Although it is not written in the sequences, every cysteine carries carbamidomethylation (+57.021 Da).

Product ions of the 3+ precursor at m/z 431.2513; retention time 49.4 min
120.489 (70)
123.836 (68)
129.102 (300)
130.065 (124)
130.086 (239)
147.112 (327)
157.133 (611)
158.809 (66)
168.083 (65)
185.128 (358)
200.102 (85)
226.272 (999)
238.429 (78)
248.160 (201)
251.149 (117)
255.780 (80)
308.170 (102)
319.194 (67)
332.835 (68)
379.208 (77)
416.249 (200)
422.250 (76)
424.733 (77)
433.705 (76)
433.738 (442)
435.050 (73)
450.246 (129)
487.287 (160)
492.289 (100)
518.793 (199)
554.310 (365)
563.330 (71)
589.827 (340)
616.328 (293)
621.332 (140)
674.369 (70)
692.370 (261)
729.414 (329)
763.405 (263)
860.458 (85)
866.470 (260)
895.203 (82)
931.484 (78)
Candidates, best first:
1) LAAGLHLEAPATK 99%
Modifications: none
Mass error: +1.9 ppm
Share of listed intensity explained: 63%
Bond coverage: 11 of 12
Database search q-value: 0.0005
Protein's organism: Chlamydomonas reinhardtii
Precursor neutral mass: 1290.732 Da
Stretches of unproven order: G4-L5
Explained peaks:
120.489 (70) [unknown]
123.836 (68) [unknown]
129.102 (300) [y1-H2O]
130.065 (124) [unknown]
130.086 (239) [y1-NH3]
147.112 (327) [y1]
157.133 (611) [a2]
158.809 (66) [unknown]
168.083 (65) [unknown]
185.128 (358) [b2]
200.102 (85) [internal-AAG]
226.272 (999) [unknown]
238.429 (78) [unknown]
248.160 (201) [y2]
251.149 (117) [internal-LH]
255.780 (80) [unknown]
308.170 (102) [internal-GLH]
319.194 (67) [y3]
332.835 (68) [unknown]
379.208 (77) [internal-AGLH]
416.249 (200) [y4]
422.250 (76) [unknown]
424.733 (77) [y8-H2O++]
433.705 (76) [unknown]
433.738 (442) [y8++]
435.050 (73) [unknown]
450.246 (129) [unknown]
487.287 (160) [y5]
492.289 (100) [unknown]
518.793 (199) [y10++]
554.310 (365) [y11++]
563.330 (71) [b6]
589.827 (340) [y12++]
616.328 (293) [y6]
621.332 (140) [unknown]
674.369 (70) [unknown]
692.370 (261) [unknown]
729.414 (329) [y7]
763.405 (263) [unknown]
860.458 (85) [unknown]
866.470 (260) [y8]
895.203 (82) [unknown]
931.484 (78) [unknown]

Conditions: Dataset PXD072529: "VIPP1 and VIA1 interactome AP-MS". Species listed for the study: Synechocystis sp. PCC 6803 and Chlamydomonas reinhardtii. Sample conditions: extract: co-immunoprecipitation eluate, in-gel trypsin digest. Enzyme: trypsin. Fragmentation by HCD.